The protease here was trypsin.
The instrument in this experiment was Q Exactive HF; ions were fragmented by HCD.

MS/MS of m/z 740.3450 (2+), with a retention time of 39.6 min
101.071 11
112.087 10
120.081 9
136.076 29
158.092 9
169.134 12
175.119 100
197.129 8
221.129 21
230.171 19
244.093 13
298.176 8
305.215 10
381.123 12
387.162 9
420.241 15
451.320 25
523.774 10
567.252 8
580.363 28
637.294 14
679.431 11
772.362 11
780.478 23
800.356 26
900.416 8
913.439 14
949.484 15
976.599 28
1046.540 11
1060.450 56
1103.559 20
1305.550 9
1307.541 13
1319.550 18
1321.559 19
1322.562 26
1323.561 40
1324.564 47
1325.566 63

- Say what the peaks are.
  175.119: y1; 567.252: y4; 900.416: y7; 1060.450: y8; 420.241: b1; 637.294: b3; 800.356: b4; 913.439: b5; 158.092: y1-NH3; 387.162: y3-NH3; 772.362: a4; 381.123: int. C[+57.0215]GY; 112.087: imm R-NH3; 136.076: imm Y; 305.215: intact tag

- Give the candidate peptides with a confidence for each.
  [+304.2071]-DC[+57.0215]GYIYNDR
ID confidence: very high, 99%

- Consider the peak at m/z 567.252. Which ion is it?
  Peak m/z 567.252 -> y4: the last 4 residues (YNDR), charge 1+.